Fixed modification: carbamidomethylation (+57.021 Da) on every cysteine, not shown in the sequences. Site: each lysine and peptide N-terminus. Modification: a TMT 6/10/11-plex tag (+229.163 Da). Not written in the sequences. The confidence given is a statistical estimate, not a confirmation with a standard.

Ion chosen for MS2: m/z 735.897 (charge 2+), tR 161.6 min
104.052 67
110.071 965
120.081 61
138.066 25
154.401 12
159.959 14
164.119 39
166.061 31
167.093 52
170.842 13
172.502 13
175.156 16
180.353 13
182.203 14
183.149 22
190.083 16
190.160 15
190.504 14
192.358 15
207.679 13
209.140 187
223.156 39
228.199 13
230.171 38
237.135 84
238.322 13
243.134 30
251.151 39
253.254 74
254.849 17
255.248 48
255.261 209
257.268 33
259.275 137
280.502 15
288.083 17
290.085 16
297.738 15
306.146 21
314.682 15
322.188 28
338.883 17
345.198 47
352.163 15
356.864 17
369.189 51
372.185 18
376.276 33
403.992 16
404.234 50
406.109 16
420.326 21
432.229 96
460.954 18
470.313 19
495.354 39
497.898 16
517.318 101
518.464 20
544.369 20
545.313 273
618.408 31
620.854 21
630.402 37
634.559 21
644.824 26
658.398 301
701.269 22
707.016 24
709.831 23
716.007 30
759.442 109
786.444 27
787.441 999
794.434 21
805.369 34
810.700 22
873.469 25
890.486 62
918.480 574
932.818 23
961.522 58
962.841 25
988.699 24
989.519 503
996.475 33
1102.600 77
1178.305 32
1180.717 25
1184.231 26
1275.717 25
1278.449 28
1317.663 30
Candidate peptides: {"DSILEMALHVN": 0.99}
Modified residues: only the fixed ones
Cleavages seen: 8 of 10
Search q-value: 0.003
Neutral mass: 1469.779 Da
Residues the ladder does not order: H9-N11
Fragment ions: 787.441 b5; 110.071 H immonium; 918.480 b6; 989.519 b7; 658.398 b4; 545.313 b3; 209.140 internal HV-CO; 759.442 a5; 517.318 a3; 432.229 b2; 237.135 internal HV; 1102.600 b8; 104.052 M immonium; 890.486 a6; 961.522 a7; 369.189 y3; 404.234 a2; 345.198 b1; 223.156 internal LH-CO; 251.151 internal LH; 230.171 whole tag; 630.402 a4; 243.134 internal LE; 322.188 internal ALH; 352.163 y3-NH3

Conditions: Source species: Mytilus galloprovincialis. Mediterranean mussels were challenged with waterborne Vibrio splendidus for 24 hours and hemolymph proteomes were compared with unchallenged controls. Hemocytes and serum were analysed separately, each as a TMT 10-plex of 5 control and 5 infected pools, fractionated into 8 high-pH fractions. Proteins were subjected to digestion with trypsin. Measured on LTQ Orbitrap Elite.